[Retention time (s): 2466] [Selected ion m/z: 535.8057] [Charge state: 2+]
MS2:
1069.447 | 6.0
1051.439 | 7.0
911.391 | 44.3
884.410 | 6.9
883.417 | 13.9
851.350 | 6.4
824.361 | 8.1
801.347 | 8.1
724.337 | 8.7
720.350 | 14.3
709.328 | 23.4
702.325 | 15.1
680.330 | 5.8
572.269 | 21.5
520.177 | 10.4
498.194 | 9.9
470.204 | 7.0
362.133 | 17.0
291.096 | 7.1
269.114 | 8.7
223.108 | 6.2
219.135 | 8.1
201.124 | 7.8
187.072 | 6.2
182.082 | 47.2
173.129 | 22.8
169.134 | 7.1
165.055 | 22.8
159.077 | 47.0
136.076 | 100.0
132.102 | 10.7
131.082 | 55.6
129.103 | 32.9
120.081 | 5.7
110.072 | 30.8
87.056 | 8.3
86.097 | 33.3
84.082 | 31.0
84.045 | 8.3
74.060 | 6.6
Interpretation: TVNKLHPVY
Estimated probability: 70%
Observed mass: 1069.597 Da
Ions assigned: 182.082 = y1 +Y | 201.124 = b2 +TV | 74.060 = a1 | 173.129 = a2 | 84.082 = imm(K-NH3) | 86.097 = imm(L/I) | 87.056 = imm(N) | 110.072 = imm(H) | 136.076 = imm(Y)

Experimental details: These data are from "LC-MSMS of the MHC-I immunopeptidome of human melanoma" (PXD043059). The origin of the sample is Homo sapiens. Sample details: extract: MHC class I immunoprecipitated peptides. Prep note: protease digestion skipped. The instrument used was orbitrap.